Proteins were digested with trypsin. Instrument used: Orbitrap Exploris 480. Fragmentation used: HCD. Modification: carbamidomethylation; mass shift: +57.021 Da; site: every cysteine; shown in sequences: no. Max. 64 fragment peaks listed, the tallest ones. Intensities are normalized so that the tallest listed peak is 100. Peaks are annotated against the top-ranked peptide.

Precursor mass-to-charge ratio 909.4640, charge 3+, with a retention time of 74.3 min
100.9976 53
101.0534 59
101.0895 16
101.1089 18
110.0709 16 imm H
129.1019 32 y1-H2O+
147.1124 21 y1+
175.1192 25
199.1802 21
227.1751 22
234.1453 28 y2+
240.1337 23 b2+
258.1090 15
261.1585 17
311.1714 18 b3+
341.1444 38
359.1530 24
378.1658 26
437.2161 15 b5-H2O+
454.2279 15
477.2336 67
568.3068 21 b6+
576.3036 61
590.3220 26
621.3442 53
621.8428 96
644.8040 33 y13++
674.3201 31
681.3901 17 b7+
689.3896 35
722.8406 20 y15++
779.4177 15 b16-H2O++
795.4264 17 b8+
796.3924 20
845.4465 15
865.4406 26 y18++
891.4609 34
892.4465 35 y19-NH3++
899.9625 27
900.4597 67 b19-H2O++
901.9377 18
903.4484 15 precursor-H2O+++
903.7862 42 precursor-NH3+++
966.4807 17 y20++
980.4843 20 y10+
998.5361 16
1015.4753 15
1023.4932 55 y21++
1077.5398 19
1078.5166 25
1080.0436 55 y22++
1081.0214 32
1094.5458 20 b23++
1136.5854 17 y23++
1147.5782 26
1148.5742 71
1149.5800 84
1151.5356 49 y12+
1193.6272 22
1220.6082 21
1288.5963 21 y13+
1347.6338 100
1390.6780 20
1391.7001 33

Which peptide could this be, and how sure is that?
(-17.03)-QKAGSIINMASVVGVHGNAGQANYAASK
P(correct): 99%

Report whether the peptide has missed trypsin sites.
missed=1; after K2.

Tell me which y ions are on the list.
y1, y2, y10, y12, y13, y15, y18, y20, y21, y22 and y23.

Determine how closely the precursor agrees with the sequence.
The calculated m/z comes out at 909.4608, for an error of +3.5 ppm.

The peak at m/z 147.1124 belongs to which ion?
m/z 147.1124 is y1+: the last residue (K), charge 1+.